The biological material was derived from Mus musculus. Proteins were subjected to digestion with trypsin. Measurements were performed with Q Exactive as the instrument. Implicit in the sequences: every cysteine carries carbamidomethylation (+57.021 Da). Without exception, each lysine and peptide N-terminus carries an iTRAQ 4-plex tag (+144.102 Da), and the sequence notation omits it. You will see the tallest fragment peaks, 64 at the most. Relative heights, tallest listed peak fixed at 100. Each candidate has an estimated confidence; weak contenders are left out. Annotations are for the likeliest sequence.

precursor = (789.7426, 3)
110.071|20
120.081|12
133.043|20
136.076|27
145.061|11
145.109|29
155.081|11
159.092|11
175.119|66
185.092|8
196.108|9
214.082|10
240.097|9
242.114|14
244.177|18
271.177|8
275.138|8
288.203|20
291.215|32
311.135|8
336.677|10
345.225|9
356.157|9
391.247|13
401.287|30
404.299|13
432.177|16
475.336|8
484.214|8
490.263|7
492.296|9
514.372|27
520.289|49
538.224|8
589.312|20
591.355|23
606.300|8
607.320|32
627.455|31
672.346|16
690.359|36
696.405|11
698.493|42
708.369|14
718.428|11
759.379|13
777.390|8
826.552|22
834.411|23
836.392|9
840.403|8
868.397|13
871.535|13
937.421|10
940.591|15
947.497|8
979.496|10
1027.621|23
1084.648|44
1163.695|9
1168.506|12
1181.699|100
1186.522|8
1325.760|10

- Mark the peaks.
  175.119 y1
288.203 y2
401.287 y3
514.372 y4
627.455 y5
698.493 y6
826.552 y7
940.591 y8
1027.621 y9
1084.648 y10
1181.699 y11
591.355 y11(2+)
1325.760 y13
244.177 b1
391.247 b2
520.289 b3
607.320 b4
708.369 b5
868.397 b6
1186.522 b10
271.177 y2-17
1163.695 y11-18
589.312 b4-18
690.359 b5-18
937.421 b7-18
1168.506 b10-18
492.296 a3
840.403 a6
145.061 internal SG
155.081 internal PG
185.092 internal SP
242.114 internal GSP
356.157 internal PGSN
484.214 internal PGSNQ
120.081 imm. F
133.043 imm. C(cam)
145.109 whole tag

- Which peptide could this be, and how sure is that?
  VFESTCSSGSPGSNQALLLLR
Certainty: very strong

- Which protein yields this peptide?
  Leucine-rich PPR motif-containing protein, mitochondrial (Lrpprc, Q6PB66), residues 107 to 127.

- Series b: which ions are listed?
  b1, b2, b3, b4, b5, b6 and b10.